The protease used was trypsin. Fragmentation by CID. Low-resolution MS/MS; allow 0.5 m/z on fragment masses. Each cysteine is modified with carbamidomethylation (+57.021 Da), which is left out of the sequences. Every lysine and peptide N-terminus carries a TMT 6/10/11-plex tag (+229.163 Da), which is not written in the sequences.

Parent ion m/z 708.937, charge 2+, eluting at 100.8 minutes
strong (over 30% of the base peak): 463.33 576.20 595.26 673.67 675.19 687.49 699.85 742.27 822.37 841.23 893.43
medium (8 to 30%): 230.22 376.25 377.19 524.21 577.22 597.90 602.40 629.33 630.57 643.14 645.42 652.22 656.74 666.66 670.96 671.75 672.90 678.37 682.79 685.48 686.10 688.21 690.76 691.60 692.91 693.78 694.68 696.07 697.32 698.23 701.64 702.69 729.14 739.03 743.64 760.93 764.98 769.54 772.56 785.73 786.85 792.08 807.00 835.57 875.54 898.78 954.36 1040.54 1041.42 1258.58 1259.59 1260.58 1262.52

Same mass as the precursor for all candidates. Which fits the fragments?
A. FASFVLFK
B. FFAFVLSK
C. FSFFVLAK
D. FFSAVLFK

FFAFVLSK, choice B. Counting the matched b and y ions gives 5 for A, 13 for B, 5 for C and 8 for D.

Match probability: 0.99
Ions assigned:
376.25 y1
463.33 y2
524.21 b2
576.20 y3
595.26 b3
675.19 y4
699.85 p-H2O^2
742.27 b4
822.37 y5
841.23 b5
893.43 y6
954.36 b6
1040.54 y7